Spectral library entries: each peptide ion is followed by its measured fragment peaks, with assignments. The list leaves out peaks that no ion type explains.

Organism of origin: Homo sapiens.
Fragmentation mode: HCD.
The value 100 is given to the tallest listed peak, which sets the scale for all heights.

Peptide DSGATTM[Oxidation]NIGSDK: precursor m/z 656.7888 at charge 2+
129.103	15	y1-H2O
175.070	13	a2
185.056	20	b2-H2O
242.077	66	b3-H2O
260.088	67	b3
262.139	14	y2
303.129	17	a4
331.125	21	b4
349.172	14	y3
406.194	65	y4
482.722	14	y9-H2O²⁺
491.730	21	y9²⁺
546.751	43	y11-H2O²⁺
633.321	15	y6
716.356	19	y7-CH4SO
918.457	51	y9-CH4SO
982.446	100	y9
1110.504	18	y11
How sure: 99%

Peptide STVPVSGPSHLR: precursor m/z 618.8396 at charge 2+
110.071	3	imm. H
161.092	5	a2
169.133	46	internal VP-CO
171.076	16	b2-H2O
175.119	7	y1
189.087	17	b2
197.128	21	internal VP
266.149	1	internal PVS-H2O
270.144	19	b3-H2O
284.160	8	internal PVS
288.155	1	b3
288.202	2	y2
333.687	2	y6²⁺
341.181	3	internal PVSG
377.203	10	y7²⁺
385.207	2	b4
425.261	2	y3
426.737	5	y8²⁺
475.263	39	y9²⁺
524.798	2	y10²⁺
609.346	12	y5
649.336	1	y6-NH3
666.367	20	y6
735.392	2	y7-H2O
736.371	3	y7-NH3
753.400	88	y7
852.468	22	y8
931.514	3	y9-H2O
932.496	6	y9-NH3
949.520	100	y9
1048.588	3	y10
How sure: 99%

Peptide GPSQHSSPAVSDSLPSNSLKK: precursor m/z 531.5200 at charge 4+
110.071	3	imm. H
127.087	9	a2
129.102	9	y1-H2O
141.102	3	internal PA-CO
147.076	7	internal SS-CO
147.113	4	y1
155.081	5	b2
157.061	3	internal SS-H2O
169.097	5	internal PA
175.072	2	internal SS
187.107	3	internal VS
203.066	9	internal SD
268.166	3	internal PAV
272.087	15	internal SDS-H2O
275.208	3	y2
290.098	14	internal SDS
299.136	2	internal PSN
332.146	3	b7-H2O²⁺
341.151	1	b7²⁺
378.225	3	y7-H2O²⁺
378.720	2	y7-NH3²⁺
380.671	3	b8-H2O²⁺
386.169	5	internal PSNS
387.229	44	y7²⁺
416.192	7	b9-H2O²⁺
425.196	12	b9²⁺
465.727	5	b10-H2O²⁺
470.225	3	internal PAVSD
474.731	9	b10²⁺
475.323	2	y4
487.289	3	y9²⁺
499.254	5	internal PSNSL
507.235	2	b5
518.248	1	b11²⁺
544.801	2	y10²⁺
557.257	3	internal PAVSDS
566.754	3	b12-H2O²⁺
575.763	4	b12²⁺
576.258	5	b6-H2O
588.322	10	y11²⁺
589.366	4	y5
594.264	1	b6
610.277	3	b13-H2O²⁺
619.277	4	b13²⁺
627.348	6	internal PSNSLK
663.283	6	b7-H2O
673.365	2	y13²⁺
676.398	12	y6
681.294	9	b7
721.897	4	y14²⁺
755.439	6	y7-H2O
773.451	100	y7
831.374	4	b9-H2O
849.384	24	b9
886.537	3	y8
948.449	10	b10
973.570	2	y9
1088.583	2	y10
1175.627	4	y11
How sure: 90%

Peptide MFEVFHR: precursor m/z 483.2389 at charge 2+
110.072	29	imm. H
112.087	2	imm. R-NH3
120.082	52	imm. F
157.110	2	y1-H2O
158.094	11	y1-NH3
175.120	83	y1
201.125	7	internal EV-CO
229.119	2	internal EV
249.125	9	internal FE-CO
251.123	100	a2
277.119	13	internal FE
279.118	16	b2
285.136	8	internal FH
294.171	2	y2-H2O
295.154	10	y2-NH3
312.180	26	y2
335.178	2	y5-H2O²⁺
376.189	2	internal FEV
384.207	3	internal VFH
408.160	10	b3
442.222	4	y3-NH3
459.250	36	y3
513.248	3	internal EVFH
558.319	54	y4
669.349	12	y5-H2O
687.361	79	y5
834.431	28	y6
How sure: 99%

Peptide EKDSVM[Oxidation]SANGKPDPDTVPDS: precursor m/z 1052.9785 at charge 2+
185.095	9	internal PD-CO
186.125	1	internal GK
213.090	33	internal PD
221.079	2	y2
240.138	12	b2-H2O
258.147	2	b2
296.128	6	internal PDT-H2O
300.123	8	y3-H2O
314.139	7	internal PDT
318.134	100	y3
355.165	7	b3-H2O
373.177	8	b3
413.208	12	internal PDTV
417.204	6	y4
425.173	3	internal PDPD
460.213	2	b4
518.254	1	y5
526.223	6	internal PDPDT
531.282	2	a5
541.268	7	b5-H2O
559.285	6	b5
625.290	15	internal PDPDTV
642.320	2	b6-CH4SO
688.307	2	b13²⁺
706.318	6	b6
730.334	27	y7
846.380	5	b8-H2O
864.391	5	b8
885.921	6	b17-NH3²⁺
886.420	7	b17-NH3²⁺ M+1
894.415	12	b17²⁺
942.414	11	y9
960.414	3	b9-H2O
978.430	3	b9
1020.978	3	precursor-CH4SO²⁺
1043.975	6	precursor-H2O²⁺
1099.559	6	b11-CH4SO
1127.532	6	y11
1146.544	3	b11-NH3
1163.556	12	b11
1241.580	3	y12
1294.593	2	y13-H2O
1311.627	8	b13-CH4SO
1357.626	3	b13-H2O
1358.630	6	b13-NH3
1375.641	21	b13
1376.642	21	b13 M+1
1399.657	7	y14
1546.685	5	y15
1723.832	2	b17-CH4SO
1787.855	11	b17
How sure: 99%

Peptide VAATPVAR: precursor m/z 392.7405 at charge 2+
115.088	2	internal AA-CO
143.084	1	internal AA
143.120	40	a2
145.099	2	internal AT-CO
169.136	4	internal PV-CO
171.115	49	b2
173.094	6	internal AT
175.121	10	y1
197.131	5	internal PV
221.645	5	y4²⁺
226.122	3	internal AAT-H2O
229.132	3	y2-NH3
242.153	10	b3
244.133	3	internal AAT
246.159	4	y2
263.164	1	y5-H2O²⁺
268.169	3	internal PVA
298.180	1	internal TPV
325.191	1	b4-H2O
334.201	3	y7-H2O²⁺
343.203	4	b4
345.229	4	y3
425.257	9	y4-NH3
442.283	71	y4
526.304	1	y5-NH3
543.332	27	y5
596.359	11	y6-H2O
614.371	100	y6
667.399	8	y7-H2O
685.409	55	y7
How sure: 99%